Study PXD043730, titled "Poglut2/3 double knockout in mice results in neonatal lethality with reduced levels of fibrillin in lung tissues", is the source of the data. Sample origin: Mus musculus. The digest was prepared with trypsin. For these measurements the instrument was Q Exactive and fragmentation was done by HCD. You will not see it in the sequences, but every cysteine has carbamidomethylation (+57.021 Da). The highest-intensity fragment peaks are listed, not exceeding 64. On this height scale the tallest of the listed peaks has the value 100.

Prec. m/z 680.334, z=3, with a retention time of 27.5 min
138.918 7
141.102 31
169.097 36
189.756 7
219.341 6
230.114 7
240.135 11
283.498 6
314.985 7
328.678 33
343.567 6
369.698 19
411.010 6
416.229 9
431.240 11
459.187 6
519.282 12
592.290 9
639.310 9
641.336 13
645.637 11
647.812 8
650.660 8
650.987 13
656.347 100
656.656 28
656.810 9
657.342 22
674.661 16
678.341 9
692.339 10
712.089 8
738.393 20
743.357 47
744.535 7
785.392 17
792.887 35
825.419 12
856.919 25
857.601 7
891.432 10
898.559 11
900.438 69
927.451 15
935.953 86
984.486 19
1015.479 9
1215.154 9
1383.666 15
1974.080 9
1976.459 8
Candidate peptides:
- APASQVGREETQEPQGAQR	very high
Calculated mass: 2037.9828 Da | Bond coverage: 9 of 18 | Protein: ADAMTS-like protein 4 (Adamtsl4, Q80T21) | Position in protein: 121-139 | Observed mass: 2037.980 Da | Order not shown by the fragments: G7-Q12, P14-Q15, G16-R19
Labelled peaks:
138.918 7 <unassigned>
141.102 31 <a2>
169.097 36 <b2>
189.756 7 <unassigned>
219.341 6 <unassigned>
230.114 7 <internal-TQ>
240.135 11 <b3>
283.498 6 <unassigned>
314.985 7 <unassigned>
328.678 33 <y6++>
343.567 6 <unassigned>
369.698 19 <unassigned>
411.010 6 <unassigned>
416.229 9 <unassigned>
431.240 11 <y4>
459.187 6 <unassigned>
519.282 12 <unassigned>
592.290 9 <unassigned>
639.310 9 <unassigned>
641.336 13 <unassigned>
645.637 11 <unassigned>
647.812 8 <unassigned>
650.660 8 <unassigned>
650.987 13 <unassigned>
656.347 100 <y6>
656.656 28 <y18+++>
656.810 9 <unassigned>
657.342 22 <unassigned>
674.661 16 <precursor-NH3+++>
678.341 9 <unassigned>
692.339 10 <b13++>
712.089 8 <unassigned>
738.393 20 <unassigned>
743.357 47 <y13++>
744.535 7 <unassigned>
785.392 17 <y7>
792.887 35 <y14++>
825.419 12 <unassigned>
856.919 25 <y15++>
857.601 7 <unassigned>
891.432 10 <y16-H2O++>
898.559 11 <unassigned>
900.438 69 <y16++>
927.451 15 <y17-NH3++>
935.953 86 <y17++>
984.486 19 <y18++>
1015.479 9 <unassigned>
1215.154 9 <unassigned>
1383.666 15 <b13>
1974.080 9 <unassigned>
1976.459 8 <unassigned>